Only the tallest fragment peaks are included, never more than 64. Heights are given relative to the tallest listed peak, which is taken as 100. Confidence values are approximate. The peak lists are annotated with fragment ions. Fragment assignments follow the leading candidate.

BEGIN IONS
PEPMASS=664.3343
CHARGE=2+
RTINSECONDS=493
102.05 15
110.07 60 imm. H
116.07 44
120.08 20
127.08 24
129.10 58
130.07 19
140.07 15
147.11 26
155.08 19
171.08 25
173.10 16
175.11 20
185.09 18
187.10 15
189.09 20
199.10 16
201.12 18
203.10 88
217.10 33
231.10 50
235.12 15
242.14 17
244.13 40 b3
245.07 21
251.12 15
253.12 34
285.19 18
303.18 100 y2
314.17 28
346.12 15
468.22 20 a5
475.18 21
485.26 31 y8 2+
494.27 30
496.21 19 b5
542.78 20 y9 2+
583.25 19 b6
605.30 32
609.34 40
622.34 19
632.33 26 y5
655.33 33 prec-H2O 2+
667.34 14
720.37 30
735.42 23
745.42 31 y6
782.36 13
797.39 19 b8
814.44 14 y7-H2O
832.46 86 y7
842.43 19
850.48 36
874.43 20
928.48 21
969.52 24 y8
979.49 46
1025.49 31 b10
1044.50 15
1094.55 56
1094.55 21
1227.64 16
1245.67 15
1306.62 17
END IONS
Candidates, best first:
#1 SGVDHSLTLDQR	0.99
Calculated monoisotopic mass: 1326.6528 Da; Error: +0.9 ppm; Matched intensity: 32%; Bonds covered: 7 of 11; Measured neutral mass: 1326.654 Da; Order not fixed by the main ion series: S1-V3, L9-D10, Q11-R12

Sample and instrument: The proteins underwent trypsin digestion.